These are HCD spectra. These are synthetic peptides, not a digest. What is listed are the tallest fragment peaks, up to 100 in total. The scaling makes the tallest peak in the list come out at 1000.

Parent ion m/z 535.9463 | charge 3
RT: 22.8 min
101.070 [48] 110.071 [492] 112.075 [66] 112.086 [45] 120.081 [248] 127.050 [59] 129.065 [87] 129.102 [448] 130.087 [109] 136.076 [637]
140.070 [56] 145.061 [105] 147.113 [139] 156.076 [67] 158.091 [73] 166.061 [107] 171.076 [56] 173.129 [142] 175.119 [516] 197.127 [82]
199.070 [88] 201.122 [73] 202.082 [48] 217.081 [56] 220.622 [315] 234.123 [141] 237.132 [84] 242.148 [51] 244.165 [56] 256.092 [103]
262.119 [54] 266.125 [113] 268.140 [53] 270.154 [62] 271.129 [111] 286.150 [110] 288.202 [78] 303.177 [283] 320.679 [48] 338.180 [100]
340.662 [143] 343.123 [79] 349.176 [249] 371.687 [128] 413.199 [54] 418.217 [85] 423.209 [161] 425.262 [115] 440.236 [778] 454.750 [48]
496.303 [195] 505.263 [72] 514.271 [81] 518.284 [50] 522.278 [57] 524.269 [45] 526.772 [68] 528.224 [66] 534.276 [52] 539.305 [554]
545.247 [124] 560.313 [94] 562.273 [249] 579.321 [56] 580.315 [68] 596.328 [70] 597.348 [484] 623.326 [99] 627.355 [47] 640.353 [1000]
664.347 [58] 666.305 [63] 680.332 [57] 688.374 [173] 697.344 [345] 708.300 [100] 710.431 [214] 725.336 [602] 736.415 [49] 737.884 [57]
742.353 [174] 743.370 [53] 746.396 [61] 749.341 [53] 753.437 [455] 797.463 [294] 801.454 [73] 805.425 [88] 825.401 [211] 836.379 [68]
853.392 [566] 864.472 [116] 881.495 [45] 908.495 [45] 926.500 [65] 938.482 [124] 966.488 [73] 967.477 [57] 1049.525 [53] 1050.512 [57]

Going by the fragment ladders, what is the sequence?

The precursor m/z of 535.9463 at charge 3+ translates to a neutral mass of 1604.817 Da.

Beginning at water plus a proton (19.018), read the y ions from the C-terminus:
y1 175.119: +156.101 = R
y2 303.177: +128.058 = Q
y3 440.236: +137.059 = H
y4 539.305: +99.069 = V
y5 640.353: +101.048 = T
y6 753.437: +113.084 = L/I
y7 881.495: +128.058 = Q
What is left from the last y ion to MH+: 724.33 = a gap, left open

b series, reading in from the N-terminus, initial value a proton (1.007):
b2 262.119: +261.112 = a gap (could be F + N, in either order)
b3 418.217: +156.098 = R
b5 562.273: +144.056 = a gap (could be G + S, in either order)
b6 725.336: +163.063 = Y
b7 853.392: +128.056 = Q
b8 966.488: +113.096 = L/I

These steps get as far as <261.112>R<144.056>YQLTVHQR, leaving the gaps open. Read L as L or I.

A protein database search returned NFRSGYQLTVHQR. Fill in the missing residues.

NF accounts for the 261.112 gap (calc. 261.111).
SG accounts for the 144.056 gap (calc. 144.053).
The whole peptide comes to 1604.817 Da, against 1604.817 measured.

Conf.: confident, 99%
Assigned peaks:
640.353: y5
440.236: y3
136.076: immonium Y
725.336: b6
853.392: b7
539.305: y4
175.119: y1
110.071: immonium H
753.437: y6
697.344: a6
220.622: y3(2+)
303.177: y2
562.273: b5
120.081: immonium F
825.401: a7
423.209: y3-NH3
173.129: internal TV-CO
234.123: a2
545.247: b5-NH3
938.482: a8
864.472: y7-NH3
266.125: internal HQ
286.150: y2-NH3
145.061: internal SG
338.180: internal TVH
623.326: y5-NH3
418.217: b3
237.132: internal VH
514.271: y8-NH3(2+)
966.488: b8
201.122: internal TV
158.091: y1-NH3
270.154: y4(2+)
746.396: y12(2+)
127.050: internal SG-H2O
664.347: y11-NH3(2+)
522.278: y4-NH3
737.884: y12-NH3(2+)
262.119: b2
1049.525: b9-H2O
534.276: a5
242.148: internal QL
736.415: y6-NH3
101.070: immonium Q
320.679: y5(2+)
881.495: y7
112.086: immonium R-NH3